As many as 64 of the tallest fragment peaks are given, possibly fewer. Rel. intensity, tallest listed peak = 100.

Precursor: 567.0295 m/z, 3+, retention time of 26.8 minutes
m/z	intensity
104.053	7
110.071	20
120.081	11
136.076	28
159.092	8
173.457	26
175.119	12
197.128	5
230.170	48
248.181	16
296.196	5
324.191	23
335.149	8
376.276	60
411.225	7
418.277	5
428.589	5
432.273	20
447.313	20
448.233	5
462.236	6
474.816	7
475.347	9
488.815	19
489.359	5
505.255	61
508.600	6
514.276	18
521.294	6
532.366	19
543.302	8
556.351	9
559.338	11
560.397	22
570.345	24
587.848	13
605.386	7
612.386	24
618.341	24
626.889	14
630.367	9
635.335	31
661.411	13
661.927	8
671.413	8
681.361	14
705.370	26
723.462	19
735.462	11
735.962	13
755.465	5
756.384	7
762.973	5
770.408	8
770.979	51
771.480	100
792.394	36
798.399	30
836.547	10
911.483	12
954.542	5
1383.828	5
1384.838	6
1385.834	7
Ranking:
  [TMT6plex]-FK[TMT6plex]ELYLAK[TMT6plex] (99%)
Modifications: a TMT 6/10/11-plex tag on the N-terminus, a TMT 6/10/11-plex tag on K2 and a TMT 6/10/11-plex tag on K8
Chemical formula: C74[13C]12H138N13[15N]3O18
Calculated mass: 1698.0689 Da
Error: -1.3 ppm
Intensity explained: 28%
Bonds covered: 6 of 7
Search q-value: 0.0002
Species: Homo sapiens
Measured neutral mass: 1698.067 Da
Order taken from the database: K2-E3
Annotation: 120.081 [immonium F]; 136.076 [immonium Y]; 230.170 [tag ion]; 376.276 [y_1+]; 432.273 [b_3++]; 447.313 [y_2+]; 488.815 [b_4++]; 560.397 [y_3+]; 570.345 [b_5++]; 626.889 [b_6++]; 661.927 [y_7++]; 723.462 [y_4+]; 836.547 [y_5+]

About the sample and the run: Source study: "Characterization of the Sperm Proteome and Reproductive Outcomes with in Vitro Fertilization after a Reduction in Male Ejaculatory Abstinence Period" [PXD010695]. Organism(s): Homo sapiens. Recorded for this sample: material: sperm from semen; clinical group: normal. Peptides were produced with trypsin as the protease. Instrument: Orbitrap Fusion; fragmentation: HCD.